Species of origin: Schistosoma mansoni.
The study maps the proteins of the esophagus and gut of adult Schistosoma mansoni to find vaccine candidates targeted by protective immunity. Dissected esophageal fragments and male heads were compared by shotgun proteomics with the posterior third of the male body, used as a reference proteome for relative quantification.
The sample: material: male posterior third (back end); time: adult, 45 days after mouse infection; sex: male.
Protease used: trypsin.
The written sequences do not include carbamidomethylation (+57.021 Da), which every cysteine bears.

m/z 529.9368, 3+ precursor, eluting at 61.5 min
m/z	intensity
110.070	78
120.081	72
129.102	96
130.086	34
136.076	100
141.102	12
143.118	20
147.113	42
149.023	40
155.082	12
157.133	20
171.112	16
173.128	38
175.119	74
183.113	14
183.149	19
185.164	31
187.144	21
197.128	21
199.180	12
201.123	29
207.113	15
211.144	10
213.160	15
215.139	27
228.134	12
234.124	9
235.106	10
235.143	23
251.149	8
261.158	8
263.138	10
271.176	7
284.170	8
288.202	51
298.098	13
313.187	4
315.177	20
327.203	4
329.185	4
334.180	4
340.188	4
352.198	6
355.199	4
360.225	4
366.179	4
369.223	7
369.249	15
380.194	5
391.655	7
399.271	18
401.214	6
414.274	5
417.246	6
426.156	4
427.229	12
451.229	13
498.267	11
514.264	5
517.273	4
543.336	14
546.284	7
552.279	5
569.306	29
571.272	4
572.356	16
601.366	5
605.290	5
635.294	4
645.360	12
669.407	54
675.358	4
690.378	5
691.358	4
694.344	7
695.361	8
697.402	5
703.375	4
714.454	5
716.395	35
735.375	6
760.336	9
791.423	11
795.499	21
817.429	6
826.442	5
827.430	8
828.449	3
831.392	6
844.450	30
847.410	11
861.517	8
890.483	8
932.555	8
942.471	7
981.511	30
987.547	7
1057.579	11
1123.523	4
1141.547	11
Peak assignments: y1 (175.12), y2 (288.20), y3 (417.25), y4 (546.28), y5 (645.36), y6 (716.40), y7 (844.45), y8 (981.51), y9 (1141.55), y9^2 (571.27), y2-NH3 (271.18), y7-H2O (826.44), y7-NH3 (827.43), y9-H2O (1123.52), a2 (157.13), internal CHQ (426.16), H immonium (110.07), Y immonium (136.08)
Peptide call: LAYVCHQAVEEIR (99%)
Modified residues: only the fixed ones; Molecular formula: C69H110N20O21S; Calculated mass: 1586.7875 Da; Error: +0.7 ppm; Intensity explained: 30%; Backbone bonds with an ion: 9 of 12; Residues the ladder does not order: L1-V4